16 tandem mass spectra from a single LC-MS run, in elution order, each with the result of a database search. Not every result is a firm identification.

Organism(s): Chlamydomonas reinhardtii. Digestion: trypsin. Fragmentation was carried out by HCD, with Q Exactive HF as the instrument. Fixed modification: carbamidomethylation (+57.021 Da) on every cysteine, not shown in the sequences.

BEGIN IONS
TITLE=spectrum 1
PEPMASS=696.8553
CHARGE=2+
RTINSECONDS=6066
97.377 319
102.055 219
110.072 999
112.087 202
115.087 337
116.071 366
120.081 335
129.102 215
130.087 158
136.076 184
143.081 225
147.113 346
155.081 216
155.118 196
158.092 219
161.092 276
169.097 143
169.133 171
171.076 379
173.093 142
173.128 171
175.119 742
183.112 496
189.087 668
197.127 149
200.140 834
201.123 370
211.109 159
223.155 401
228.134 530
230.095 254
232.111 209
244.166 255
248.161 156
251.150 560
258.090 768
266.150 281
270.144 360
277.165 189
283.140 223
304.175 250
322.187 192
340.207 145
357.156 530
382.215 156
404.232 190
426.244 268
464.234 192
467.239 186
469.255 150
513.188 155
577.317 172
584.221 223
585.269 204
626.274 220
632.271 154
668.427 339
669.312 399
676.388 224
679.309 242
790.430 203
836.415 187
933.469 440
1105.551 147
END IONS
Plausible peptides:
#1 STVTAPCVLDTTK - secure
Explained intensity: 25% | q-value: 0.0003
Fragment annotation: 129.102: y1-H2O+, 130.087: y1-NH3+, 147.113: y1+, 161.092: a2+, 171.076: b2-H2O+, 189.087: b2+, 248.161: y2+, 270.144: b3-H2O+, 357.156: internal-PCV, 464.234: y4+, 467.239: y8++, 577.317: y5+, 585.269: internal-PCVLD, 676.388: y6+, 836.415: y7+, 933.469: y8+, 1105.551: y10+

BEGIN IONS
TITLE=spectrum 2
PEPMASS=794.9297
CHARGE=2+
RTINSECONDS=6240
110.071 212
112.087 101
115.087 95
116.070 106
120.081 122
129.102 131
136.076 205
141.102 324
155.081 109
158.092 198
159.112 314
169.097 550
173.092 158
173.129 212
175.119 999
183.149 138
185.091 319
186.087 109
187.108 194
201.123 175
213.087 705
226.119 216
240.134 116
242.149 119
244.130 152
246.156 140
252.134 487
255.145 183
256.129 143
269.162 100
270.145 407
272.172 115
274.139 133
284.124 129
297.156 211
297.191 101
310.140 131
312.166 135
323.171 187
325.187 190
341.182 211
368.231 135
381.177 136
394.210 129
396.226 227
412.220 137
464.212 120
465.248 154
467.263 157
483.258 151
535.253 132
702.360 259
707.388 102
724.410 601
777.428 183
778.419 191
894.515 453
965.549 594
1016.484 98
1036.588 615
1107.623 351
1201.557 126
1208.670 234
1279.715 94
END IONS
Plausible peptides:
#1 PDPATAAAVAPAGVAGPR - secure
Explained intensity: 72% | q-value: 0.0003
Fragment annotation: 112.087: imm(R-NH3), 141.102: internal-PA-CO, 155.081: internal-GP, 158.092: y1-NH3+, 169.097: internal-PA, 173.092: internal-AT, 175.119: y1+, 185.091: a2+, 213.087: b2+, 226.119: internal-PAG, 240.134: internal-APA, 242.149: internal-AAV, 244.130: internal-ATA, 252.134: internal-PAT-H2O, 255.145: y2-NH3+, 270.145: internal-PAT, 272.172: y2+, 284.124: internal-DPA, 297.156: internal-APAG, 310.140: b3+, 312.166: y3-NH3+, 325.187: internal-PAGV, 341.182: internal-PATA, 381.177: b4+, 396.226: internal-PAGVA, 412.220: internal-PATAA, 464.212: b5-H2O+, 483.258: internal-PATAAA, 535.253: b6-H2O+, 707.388: y8-NH3+, 724.410: y8+, 778.419: y9-NH3+, 894.515: y10+, 965.549: y11+, 1036.588: y12+, 1107.623: y13+, 1208.670: y14+, 1279.715: y15+

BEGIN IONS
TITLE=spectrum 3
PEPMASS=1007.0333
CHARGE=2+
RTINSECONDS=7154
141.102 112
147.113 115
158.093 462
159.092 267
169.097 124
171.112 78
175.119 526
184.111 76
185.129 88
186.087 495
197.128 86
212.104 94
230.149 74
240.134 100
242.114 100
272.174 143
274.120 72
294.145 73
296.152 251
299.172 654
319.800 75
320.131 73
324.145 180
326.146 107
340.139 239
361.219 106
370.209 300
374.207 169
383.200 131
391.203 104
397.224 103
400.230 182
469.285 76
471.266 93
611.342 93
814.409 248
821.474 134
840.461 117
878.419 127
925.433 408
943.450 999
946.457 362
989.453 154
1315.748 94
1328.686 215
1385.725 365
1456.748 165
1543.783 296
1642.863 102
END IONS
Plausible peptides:
#1 NAIAVSAGPVEYGGALAAPAGR selected as M+1 - secure
Explained intensity: 49% | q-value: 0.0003
Fragment annotation: 141.102: internal-AP-CO, 158.093: a2+, 169.097: internal-AP, 171.112: internal-AV, 175.119: y1+, 185.129: internal-AI, 186.087: b2+, 197.128: internal-PV, 240.134: internal-AAP, 299.172: b3+, 370.209: b4+, 383.200: y4-NH3+, 400.230: y4+, 469.285: b5+, 471.266: y5+, 840.461: y10+, 1328.686: y14+, 1385.725: y15+, 1456.748: y16+, 1543.783: y17+, 1642.863: y18+

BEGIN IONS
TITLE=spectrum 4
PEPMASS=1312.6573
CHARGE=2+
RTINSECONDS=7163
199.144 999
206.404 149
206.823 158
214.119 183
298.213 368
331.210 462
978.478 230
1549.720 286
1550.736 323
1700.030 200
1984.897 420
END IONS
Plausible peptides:
#1 VVVVNQPEHAAAEGQDWFAQDVGR selected as M+2 - uncertain
Fragment annotation: 199.144: b2+, 214.119: internal-VN, 298.213: b3+, 331.210: y3+, 978.478: y8+, 1549.720: y14+, 1550.736: y14+ isotope

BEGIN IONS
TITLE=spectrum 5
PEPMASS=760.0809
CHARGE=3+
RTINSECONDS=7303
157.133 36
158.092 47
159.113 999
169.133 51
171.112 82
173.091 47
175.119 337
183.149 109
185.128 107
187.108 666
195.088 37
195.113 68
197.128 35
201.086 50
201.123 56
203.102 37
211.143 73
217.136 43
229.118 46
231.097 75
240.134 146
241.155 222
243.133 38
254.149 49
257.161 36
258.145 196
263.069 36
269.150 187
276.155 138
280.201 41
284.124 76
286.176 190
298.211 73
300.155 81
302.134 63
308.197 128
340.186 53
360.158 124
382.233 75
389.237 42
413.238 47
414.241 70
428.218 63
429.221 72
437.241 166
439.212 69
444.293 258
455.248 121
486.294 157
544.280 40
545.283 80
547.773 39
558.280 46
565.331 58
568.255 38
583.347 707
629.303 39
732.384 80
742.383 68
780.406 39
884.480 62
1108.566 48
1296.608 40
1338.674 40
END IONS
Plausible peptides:
#1 SVVATEAEKVELHGMIPPIEK selected as M+1 - probable
Explained intensity: 61% | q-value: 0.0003
Fragment annotation: 159.113: a2+, 171.112: internal-VA, 173.091: internal-AT, 183.149: internal-IP-CO, 187.108: b2+, 195.088: internal-HG, 195.113: internal-PP, 201.086: internal-EA, 201.123: internal-VE-CO, 203.102: internal-TE-CO, 211.143: internal-IP, 229.118: internal-VE, 231.097: internal-TE, 243.133: internal-EL, 258.145: y2-H2O+, 276.155: y2+, 284.124: internal-ATE-H2O, 286.176: b3+, 302.134: internal-ATE, 308.197: internal-IPP, 340.186: internal-PIE, 389.237: y3+, 414.241: y7++, 437.241: internal-PPIE, 439.212: internal-LHGM, 486.294: y4+, 565.331: y5-H2O+, 583.347: y5+, 884.480: y8+

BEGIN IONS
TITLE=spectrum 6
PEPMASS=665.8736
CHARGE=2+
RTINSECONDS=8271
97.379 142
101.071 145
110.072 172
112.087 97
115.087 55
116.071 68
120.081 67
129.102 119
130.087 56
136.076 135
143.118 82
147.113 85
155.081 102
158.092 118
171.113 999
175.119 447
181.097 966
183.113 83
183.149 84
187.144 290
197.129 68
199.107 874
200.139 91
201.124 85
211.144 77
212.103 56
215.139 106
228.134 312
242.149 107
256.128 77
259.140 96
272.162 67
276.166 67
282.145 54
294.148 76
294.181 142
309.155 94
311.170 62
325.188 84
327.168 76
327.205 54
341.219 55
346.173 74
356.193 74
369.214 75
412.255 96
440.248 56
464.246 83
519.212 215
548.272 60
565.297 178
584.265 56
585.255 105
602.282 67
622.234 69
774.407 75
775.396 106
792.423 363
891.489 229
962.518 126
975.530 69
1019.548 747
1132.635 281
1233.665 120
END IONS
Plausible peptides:
#1 PTIGAVQVTTSTR - secure
Explained intensity: 77% | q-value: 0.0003
Fragment annotation: 101.071: imm(Q), 112.087: imm(R-NH3), 158.092: y1-NH3+, 171.113: a2+, 175.119: y1+, 181.097: b2-H2O+, 183.113: internal-VT-H2O, 187.144: internal-TI-CO, 197.129: internal-TI-H2O, 199.107: b2+, 200.139: internal-VQ-CO, 201.124: internal-VT, 215.139: internal-TI, 228.134: internal-VQ, 242.149: internal-IGA, 259.140: y2-NH3+, 272.162: internal-TIG, 276.166: y2+, 294.181: b3-H2O+, 327.205: internal-VQV, 341.219: a4+, 346.173: y3-NH3+, 356.193: internal-GAVQ, 369.214: b4+, 412.255: a5+, 440.248: b5+, 464.246: y4+, 548.272: y5-NH3+, 565.297: y5+, 774.407: y7-H2O+, 775.396: y7-NH3+, 792.423: y7+, 891.489: y8+, 962.518: y9+, 1019.548: y10+, 1132.635: y11+, 1233.665: y12+

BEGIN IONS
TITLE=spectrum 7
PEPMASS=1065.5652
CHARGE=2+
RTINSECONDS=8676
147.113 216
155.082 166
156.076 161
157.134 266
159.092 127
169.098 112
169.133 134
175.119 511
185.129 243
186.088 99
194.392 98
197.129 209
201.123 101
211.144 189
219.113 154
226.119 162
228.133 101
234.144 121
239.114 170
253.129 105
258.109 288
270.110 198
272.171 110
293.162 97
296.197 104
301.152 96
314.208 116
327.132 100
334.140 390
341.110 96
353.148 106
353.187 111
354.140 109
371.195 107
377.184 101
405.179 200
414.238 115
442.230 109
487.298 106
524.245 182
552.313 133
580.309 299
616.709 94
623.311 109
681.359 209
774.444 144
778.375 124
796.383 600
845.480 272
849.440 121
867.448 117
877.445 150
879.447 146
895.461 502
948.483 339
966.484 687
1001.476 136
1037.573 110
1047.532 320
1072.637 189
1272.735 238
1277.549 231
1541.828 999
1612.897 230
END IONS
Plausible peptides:
#1 LAADFAPGDTVNIASGQTLLR - probable
Explained intensity: 34% | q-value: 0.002
Fragment annotation: 157.134: a2+, 175.119: y1+, 185.129: b2+, 226.119: internal-APG, 258.109: internal-AAD, 270.110: internal-PGD, 334.140: internal-ADF, 353.187: b4-H2O+, 371.195: b4+, 405.179: internal-AADF, 774.444: y7+, 845.480: y8+, 1272.735: y12+, 1541.828: y15+, 1612.897: y16+

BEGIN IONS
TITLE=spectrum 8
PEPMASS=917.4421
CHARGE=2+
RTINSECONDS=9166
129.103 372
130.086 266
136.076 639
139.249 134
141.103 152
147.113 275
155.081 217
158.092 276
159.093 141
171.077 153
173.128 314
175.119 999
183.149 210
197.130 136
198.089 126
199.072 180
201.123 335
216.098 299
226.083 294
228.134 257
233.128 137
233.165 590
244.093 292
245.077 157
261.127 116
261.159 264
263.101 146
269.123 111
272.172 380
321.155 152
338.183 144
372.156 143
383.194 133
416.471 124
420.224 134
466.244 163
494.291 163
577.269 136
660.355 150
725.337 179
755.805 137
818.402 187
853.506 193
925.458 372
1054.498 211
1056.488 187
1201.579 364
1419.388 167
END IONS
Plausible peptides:
#1 FLNEQFESLMQQYR selected as M+1 - probable
Explained intensity: 39% | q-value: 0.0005
Fragment annotation: 136.076: imm(Y), 158.092: y1-NH3+, 175.119: y1+, 233.165: a2+, 261.159: b2+, 321.155: y2-NH3+, 338.183: y2+, 466.244: y3+, 577.269: y4-NH3+, 725.337: y5+, 925.458: y7+, 1054.498: y8+, 1201.579: y9+

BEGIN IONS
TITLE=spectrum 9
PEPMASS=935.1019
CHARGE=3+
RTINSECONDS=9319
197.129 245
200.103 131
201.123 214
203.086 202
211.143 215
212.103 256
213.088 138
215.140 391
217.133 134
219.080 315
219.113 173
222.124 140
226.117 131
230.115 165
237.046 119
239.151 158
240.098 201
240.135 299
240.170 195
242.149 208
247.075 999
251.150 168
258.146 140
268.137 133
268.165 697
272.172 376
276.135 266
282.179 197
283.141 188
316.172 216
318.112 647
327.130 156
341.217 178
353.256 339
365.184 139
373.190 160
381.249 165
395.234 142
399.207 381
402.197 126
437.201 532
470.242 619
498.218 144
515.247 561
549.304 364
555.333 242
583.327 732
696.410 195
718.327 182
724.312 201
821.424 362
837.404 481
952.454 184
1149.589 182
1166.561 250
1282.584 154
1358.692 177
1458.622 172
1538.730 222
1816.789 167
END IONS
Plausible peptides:
#1 MDAFQTAIEQQKEDTLDITADMMR selected as M+2 - favoured
#2 MDAFQ(+0.98)TAIEQQKEDTLDITADMMR selected as M+1 - outside chance
Fragment annotation for the leading candidate: 219.080: a2+, 247.075: b2+, 318.112: b3+, 437.201: y3+, 724.312: y6+, 837.404: y7+, 1166.561: y10+, 1538.730: y13+

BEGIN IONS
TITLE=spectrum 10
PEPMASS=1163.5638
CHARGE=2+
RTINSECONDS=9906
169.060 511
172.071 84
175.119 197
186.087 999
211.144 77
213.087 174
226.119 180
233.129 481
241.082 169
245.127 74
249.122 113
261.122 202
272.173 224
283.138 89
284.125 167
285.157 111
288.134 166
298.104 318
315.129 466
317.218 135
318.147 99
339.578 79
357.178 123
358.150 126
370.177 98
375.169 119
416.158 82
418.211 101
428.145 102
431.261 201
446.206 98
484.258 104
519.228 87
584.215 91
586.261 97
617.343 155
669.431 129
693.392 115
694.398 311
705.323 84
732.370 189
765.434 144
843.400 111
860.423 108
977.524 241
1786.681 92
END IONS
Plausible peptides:
#1 GQEFPYGGAGTTWLQDWNGIK selected as M+1 - probable
Explained intensity: 48% | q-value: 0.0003
Fragment annotation: 169.060: b2-NH3+, 186.087: b2+, 285.157: internal-NGI, 298.104: b3-NH3+, 315.129: b3+, 317.218: y3+, 318.147: internal-PYG, 357.178: internal-LQD, 358.150: internal-WNG, 375.169: internal-PYGG, 416.158: internal-DWN, 431.261: y4+, 446.206: internal-GTTW, 617.343: y5+, 732.370: y6+, 843.400: y7-NH3+, 860.423: y7+

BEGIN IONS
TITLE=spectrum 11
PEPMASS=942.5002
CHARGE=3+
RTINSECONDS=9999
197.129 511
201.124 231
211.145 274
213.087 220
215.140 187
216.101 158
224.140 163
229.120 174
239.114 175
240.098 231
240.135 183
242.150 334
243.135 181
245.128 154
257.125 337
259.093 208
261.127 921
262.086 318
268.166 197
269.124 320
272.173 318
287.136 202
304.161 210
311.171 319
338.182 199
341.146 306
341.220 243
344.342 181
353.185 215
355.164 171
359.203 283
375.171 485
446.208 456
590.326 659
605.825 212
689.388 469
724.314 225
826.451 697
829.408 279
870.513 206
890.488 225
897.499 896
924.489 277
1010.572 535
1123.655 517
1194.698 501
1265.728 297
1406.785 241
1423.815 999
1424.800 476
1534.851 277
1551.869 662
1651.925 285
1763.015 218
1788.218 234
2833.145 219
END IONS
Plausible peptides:
#1 IM(+15.99)NATEELQQVQGTAALLAHVSISQR selected as M+1 - probable
#2 IM(+15.99)NATEELQQ(+0.98)VQGTAALLAHVSISQR - outside chance
Explained intensity: 63% | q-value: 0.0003
Fragment annotation for the leading candidate: 197.129: b2-CH4SO+, 201.124: internal-SI, 215.140: internal-EL-CO, 242.150: internal-LQ, 243.135: internal-EL, 257.125: internal-QQ, 259.093: internal-EE, 261.127: b2+, 262.086: internal-M(+15.99)N, 269.124: internal-NAT-H2O, 287.136: internal-NAT, 311.171: b3-CH4SO+, 375.171: b3+, 446.208: b4+, 590.326: y5+, 689.388: y6+, 826.451: y7+, 897.499: y8+, 1010.572: y9+, 1123.655: y10+, 1194.698: y11+, 1265.728: y12+, 1406.785: y14-NH3+, 1423.815: y14+, 1534.851: y15-NH3+, 1551.869: y15+

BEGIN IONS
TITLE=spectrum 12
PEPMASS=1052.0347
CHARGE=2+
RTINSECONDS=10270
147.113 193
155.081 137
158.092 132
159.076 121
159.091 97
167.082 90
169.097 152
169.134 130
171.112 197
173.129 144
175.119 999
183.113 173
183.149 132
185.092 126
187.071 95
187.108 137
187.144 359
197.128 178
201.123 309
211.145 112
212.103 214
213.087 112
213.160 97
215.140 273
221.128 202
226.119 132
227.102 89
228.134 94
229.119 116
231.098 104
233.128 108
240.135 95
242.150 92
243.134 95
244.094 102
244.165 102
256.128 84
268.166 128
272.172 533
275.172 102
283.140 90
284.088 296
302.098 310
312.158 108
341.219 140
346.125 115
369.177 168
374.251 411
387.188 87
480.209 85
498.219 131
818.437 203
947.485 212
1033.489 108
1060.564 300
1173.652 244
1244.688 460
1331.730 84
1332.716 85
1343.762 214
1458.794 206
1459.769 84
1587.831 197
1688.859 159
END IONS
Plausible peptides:
#1 EGDITEDVALIESLEDAKR - secure
Explained intensity: 61% | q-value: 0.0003
Fragment annotation: 158.092: y1-NH3+, 159.076: a2+, 171.112: internal-VA, 173.129: internal-SL-CO, 175.119: y1+, 183.113: internal-SL-H2O, 187.071: b2+, 187.144: internal-IT-CO, 197.128: internal-IT-H2O, 201.123: internal-SL, 213.087: internal-TE-H2O, 215.140: internal-IT, 229.119: internal-DI, 231.098: internal-TE, 243.134: internal-IE, 284.088: b3-H2O+, 302.098: b3+, 346.125: internal-TED, 374.251: y3+, 387.188: internal-GDIT, 498.219: b5-H2O+, 818.437: y7+, 947.485: y8+, 1060.564: y9+, 1173.652: y10+, 1244.688: y11+, 1343.762: y12+, 1458.794: y13+, 1587.831: y14+, 1688.859: y15+

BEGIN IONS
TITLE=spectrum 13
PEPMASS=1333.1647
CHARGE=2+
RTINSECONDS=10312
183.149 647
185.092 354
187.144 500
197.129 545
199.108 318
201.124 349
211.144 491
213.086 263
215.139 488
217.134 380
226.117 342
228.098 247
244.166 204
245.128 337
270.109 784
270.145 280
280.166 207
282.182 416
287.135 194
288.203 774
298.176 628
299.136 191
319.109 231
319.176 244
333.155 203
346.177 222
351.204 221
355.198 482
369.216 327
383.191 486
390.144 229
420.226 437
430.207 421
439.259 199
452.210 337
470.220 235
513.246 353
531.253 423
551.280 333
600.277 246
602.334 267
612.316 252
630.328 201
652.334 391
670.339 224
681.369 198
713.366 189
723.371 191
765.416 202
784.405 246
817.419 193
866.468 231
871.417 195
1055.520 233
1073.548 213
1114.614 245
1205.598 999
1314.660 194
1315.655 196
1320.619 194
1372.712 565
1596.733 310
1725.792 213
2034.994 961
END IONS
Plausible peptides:
#1 TPFGQVPVLEFEDGSMLAQSGAIDR selected as M+1 - probable
Explained intensity: 27% | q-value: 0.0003
Fragment annotation: 199.108: b2+, 287.135: internal-AQS, 333.155: internal-FGQ, 346.177: b3+, 430.207: internal-PFGQ, 439.259: internal-PVLE, 513.246: b5-H2O+, 531.253: b5+, 602.334: a6+, 612.316: b6-H2O+, 630.328: b6+, 817.419: y8+, 1205.598: y12+, 1320.619: y13+, 1596.733: y15+, 1725.792: y16+, 2034.994: y19+

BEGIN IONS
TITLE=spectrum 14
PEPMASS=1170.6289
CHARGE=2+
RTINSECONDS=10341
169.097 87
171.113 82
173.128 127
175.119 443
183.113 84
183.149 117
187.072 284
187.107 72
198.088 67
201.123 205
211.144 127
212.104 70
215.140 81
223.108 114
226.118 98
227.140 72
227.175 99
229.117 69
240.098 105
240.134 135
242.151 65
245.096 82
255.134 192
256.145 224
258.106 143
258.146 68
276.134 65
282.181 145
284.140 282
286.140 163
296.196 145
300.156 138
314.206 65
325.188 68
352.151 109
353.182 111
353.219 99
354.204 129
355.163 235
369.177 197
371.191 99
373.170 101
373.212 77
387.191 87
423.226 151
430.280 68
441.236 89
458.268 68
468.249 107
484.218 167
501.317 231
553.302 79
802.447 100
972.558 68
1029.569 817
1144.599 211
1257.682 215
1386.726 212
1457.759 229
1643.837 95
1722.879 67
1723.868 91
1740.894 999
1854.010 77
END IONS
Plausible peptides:
#1 GEVSLLPWAELDGGLTAEAAAIR selected as M+1 - secure
Explained intensity: 71% | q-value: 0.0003
Fragment annotation: 169.097: internal-VS-H2O, 171.113: internal-GL, 173.128: internal-SL-CO, 175.119: y1+, 183.113: internal-SL-H2O, 183.149: internal-LP-CO, 187.072: b2+, 187.107: internal-VS, 201.123: internal-SL, 211.144: internal-LP, 215.140: internal-LT, 227.175: internal-LL, 229.117: internal-EV, 256.145: internal-PW-CO, 258.146: a3+, 284.140: internal-PW, 286.140: b3+, 296.196: internal-SLL-H2O, 314.206: internal-SLL, 355.163: b4-H2O+, 373.170: b4+, 430.280: y4+, 468.249: b5-H2O+, 484.218: internal-PWAE, 501.317: y5+, 802.447: y8+, 972.558: y10+, 1029.569: y11+, 1144.599: y12+, 1257.682: y13+, 1386.726: y14+, 1457.759: y15+, 1643.837: y16+, 1722.879: y17-H2O+, 1723.868: y17-NH3+, 1740.894: y17+, 1854.010: y18+

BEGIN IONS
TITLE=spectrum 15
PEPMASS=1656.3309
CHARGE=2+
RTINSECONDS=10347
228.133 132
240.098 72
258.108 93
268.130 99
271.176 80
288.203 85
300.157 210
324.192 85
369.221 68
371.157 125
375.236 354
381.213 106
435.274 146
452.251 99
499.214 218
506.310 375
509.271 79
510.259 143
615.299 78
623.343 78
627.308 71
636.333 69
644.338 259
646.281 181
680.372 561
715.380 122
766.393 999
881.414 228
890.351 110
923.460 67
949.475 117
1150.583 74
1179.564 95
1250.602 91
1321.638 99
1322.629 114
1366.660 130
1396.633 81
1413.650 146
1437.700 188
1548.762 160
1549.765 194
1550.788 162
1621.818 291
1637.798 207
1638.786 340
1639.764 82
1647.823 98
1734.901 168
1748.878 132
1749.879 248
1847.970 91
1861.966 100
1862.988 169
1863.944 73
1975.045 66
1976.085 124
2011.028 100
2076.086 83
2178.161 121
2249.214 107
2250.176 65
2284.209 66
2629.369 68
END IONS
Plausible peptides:
#1 QVLGEISADEEEYLIALASEQVQDGTAYIR selected as M+1 - probable
Explained intensity: 29% | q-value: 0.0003
Fragment annotation: 228.133: b2+, 271.176: y2-NH3+, 288.203: y2+, 300.157: internal-LGE, 324.192: b3-NH3+, 381.213: b4-NH3+, 509.271: b5-H2O+, 510.259: b5-NH3+, 623.343: y5+, 680.372: y6+, 923.460: y8+, 1150.583: y10+, 1366.660: y12+, 1437.700: y13+, 1550.788: y14+, 1621.818: y15+, 1734.901: y16+, 1847.970: y17+, 2011.028: y18+

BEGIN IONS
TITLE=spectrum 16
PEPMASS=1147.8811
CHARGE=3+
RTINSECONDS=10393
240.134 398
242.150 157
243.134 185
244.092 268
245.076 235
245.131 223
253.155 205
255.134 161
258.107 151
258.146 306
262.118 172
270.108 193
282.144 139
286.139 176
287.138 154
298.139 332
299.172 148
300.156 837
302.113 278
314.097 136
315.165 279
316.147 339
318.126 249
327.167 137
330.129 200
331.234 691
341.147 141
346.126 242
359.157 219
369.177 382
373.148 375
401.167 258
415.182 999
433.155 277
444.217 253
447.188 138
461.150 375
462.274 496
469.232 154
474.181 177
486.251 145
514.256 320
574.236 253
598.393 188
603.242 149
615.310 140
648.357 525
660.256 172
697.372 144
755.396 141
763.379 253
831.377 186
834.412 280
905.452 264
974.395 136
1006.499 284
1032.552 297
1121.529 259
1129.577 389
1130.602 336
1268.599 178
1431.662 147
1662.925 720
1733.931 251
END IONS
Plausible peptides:
#1 DLADVDTDELKESLSNLAENFDTAADWMLAK selected as M+1 - favoured
#2 DLADVDTDELKESLSN(+0.98)LAENFDTAADWMLAK - outside chance
#3 DLADVDTDELKESLSNLAEN(+0.98)FDTAADWMLAK - outside chance
Fragment annotation for the leading candidate: 258.107: internal-AAD, 282.144: b3-H2O+, 286.139: internal-ADV, 299.172: internal-NLA, 300.156: b3+, 315.165: internal-LSN, 330.129: internal-DVD, 331.234: y3+, 346.126: internal-TDE, 359.157: internal-DTAA, 373.148: internal-ADW, 401.167: internal-ADVD, 415.182: b4+, 433.155: internal-DWM, 461.150: internal-DTDE, 462.274: y4+, 514.256: b5+, 648.357: y5+, 763.379: y6+, 834.412: y7+, 905.452: y8+, 974.395: b9+, 1006.499: y9+, 1121.529: y10+, 1268.599: y11+, 1431.662: b13+